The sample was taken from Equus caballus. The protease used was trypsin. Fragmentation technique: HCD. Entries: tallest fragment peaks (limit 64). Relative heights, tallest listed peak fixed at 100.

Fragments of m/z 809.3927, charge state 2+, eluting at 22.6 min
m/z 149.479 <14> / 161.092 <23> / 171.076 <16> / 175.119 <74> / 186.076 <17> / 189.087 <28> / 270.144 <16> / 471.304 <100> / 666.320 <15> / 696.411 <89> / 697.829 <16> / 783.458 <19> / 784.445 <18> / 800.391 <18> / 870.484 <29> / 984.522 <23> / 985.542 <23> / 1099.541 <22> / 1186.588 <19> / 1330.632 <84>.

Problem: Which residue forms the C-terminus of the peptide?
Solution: Arginine (R).

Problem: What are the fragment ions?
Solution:
a2+ 161.092
b2-H2O+ 171.076
y1+ 175.119
b2+ 189.087
b3-H2O+ 270.144
y4+ 471.304
y6+ 696.411
y7+ 783.458
precursor-H2O++ 800.391
y8+ 870.484
y9+ 984.522
y10+ 1099.541
y11+ 1186.588
y13+ 1330.632

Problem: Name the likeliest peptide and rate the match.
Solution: STVGSSDNSSPQPAKR
Match confidence: 99%

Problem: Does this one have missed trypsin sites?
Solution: 1 skipped, after K15.

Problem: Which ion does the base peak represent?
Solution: m/z 471.304 is due to y4+, that is, the last 4 residues (PAKR), charge 1+.

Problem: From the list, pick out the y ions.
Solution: y1, y4, y6, y7, y8, y9, y10, y11 and y13.

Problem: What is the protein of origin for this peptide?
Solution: Doublecortin domain-containing protein 2 (DCDC2, F6R7K1), residues 348 to 363.